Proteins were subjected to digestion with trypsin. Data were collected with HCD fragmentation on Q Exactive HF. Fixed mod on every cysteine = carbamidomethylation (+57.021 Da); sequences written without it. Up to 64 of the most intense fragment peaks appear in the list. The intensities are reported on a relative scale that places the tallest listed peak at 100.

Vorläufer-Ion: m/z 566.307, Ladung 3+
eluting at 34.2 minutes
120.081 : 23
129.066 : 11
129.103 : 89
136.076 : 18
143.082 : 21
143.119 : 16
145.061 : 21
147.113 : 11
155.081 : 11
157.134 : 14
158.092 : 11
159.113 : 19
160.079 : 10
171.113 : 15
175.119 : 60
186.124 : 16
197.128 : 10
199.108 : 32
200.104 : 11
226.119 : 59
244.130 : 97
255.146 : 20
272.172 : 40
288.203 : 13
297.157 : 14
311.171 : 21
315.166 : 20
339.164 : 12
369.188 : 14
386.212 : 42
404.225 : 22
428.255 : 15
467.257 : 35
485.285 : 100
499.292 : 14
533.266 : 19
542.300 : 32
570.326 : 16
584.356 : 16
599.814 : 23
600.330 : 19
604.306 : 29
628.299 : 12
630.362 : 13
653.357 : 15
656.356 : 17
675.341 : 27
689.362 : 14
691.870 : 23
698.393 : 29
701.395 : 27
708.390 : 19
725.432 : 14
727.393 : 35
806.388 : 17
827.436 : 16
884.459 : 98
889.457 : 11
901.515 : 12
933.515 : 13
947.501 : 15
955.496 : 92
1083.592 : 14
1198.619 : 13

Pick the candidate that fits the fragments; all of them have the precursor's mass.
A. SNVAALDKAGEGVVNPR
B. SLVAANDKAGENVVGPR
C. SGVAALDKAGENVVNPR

C, that is, SGVAALDKAGENVVNPR.

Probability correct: 0.99
Peak assignments: 175.119 y1; 272.172 y2; 386.212 y3; 485.285 y4; 584.356 y5; 698.393 y6; 827.436 y7; 884.459 y8; 955.496 y9; 1083.592 y10; 542.300 y10^2; 1198.619 y11; 599.814 y11^2; 691.870 y13^2; 727.393 y14^2; 145.061 b2; 244.130 b3; 315.166 b4; 499.292 b6; 656.356 b14^2; 158.092 y1-NH3; 255.146 y2-NH3; 369.188 y3-NH3; 226.119 b3-H2O; 297.157 b4-H2O; 129.066 internal AG; 143.082 internal AA; 143.119 internal VA-CO; 171.113 internal VA; 311.171 internal VNP